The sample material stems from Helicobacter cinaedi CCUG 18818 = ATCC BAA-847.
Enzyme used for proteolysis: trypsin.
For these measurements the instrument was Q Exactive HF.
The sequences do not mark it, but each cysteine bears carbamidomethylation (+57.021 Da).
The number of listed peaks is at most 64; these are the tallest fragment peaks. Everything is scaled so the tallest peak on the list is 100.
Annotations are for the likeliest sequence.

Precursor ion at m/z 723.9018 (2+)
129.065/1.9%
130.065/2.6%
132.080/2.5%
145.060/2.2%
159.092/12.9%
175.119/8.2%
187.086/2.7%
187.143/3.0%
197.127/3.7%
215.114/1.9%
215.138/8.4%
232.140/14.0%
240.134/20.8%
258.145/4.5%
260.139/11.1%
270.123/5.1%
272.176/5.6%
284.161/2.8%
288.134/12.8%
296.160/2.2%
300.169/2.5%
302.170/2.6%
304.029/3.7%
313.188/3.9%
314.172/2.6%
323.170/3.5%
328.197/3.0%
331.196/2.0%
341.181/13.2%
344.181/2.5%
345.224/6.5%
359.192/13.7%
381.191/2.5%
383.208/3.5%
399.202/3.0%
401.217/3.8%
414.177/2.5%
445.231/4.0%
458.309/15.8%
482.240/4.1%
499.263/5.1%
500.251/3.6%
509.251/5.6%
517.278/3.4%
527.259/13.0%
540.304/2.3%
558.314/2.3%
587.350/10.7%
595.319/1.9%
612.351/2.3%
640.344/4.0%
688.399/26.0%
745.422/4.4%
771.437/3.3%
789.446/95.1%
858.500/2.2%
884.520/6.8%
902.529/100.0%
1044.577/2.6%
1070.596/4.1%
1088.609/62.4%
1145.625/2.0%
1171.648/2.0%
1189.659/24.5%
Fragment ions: y1 175.12, y2 232.14, y3 345.22, y4 458.31, y5 587.35, y6 688.40, y7 789.45, y8 902.53, y9 1088.61, y10 1189.66, b2 145.06, b3 258.15, b4 359.19, y2-NH3 215.11, y3-NH3 328.20, y7-H2O 771.44, y8-H2O 884.52, y9-H2O 1070.60, y10-H2O 1171.65, b3-H2O 240.13, b4-H2O 341.18, b5-H2O 527.26, b6-H2O 640.34, a4 331.20, internal-LT-CO 187.14, internal-LT-H2O 197.13, internal-LT 215.14, internal-TW-CO 260.14, internal-TW-H2O 270.12, internal-WL-CO 272.18, internal-SLT-H2O 284.16, internal-TW 288.13, internal-WL 300.17, internal-SLT 302.17, internal-TEL 344.18, internal-LTW-H2O 383.21, internal-LTW 401.22, internal-LTTE 445.23, immonium W 159.09
Proposed peptide: GSLTWLTTELLGR (confident, 99%)
Calculated monoisotopic mass: 1445.7878 Da; Share of listed intensity explained: 88%; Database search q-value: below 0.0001; Protein: Aspartyl/glutamyl-tRNA(Asn/Gln) amidotransferase subunit B (HCBAA847_1920, A0AAI8MP35); Residues: 203-215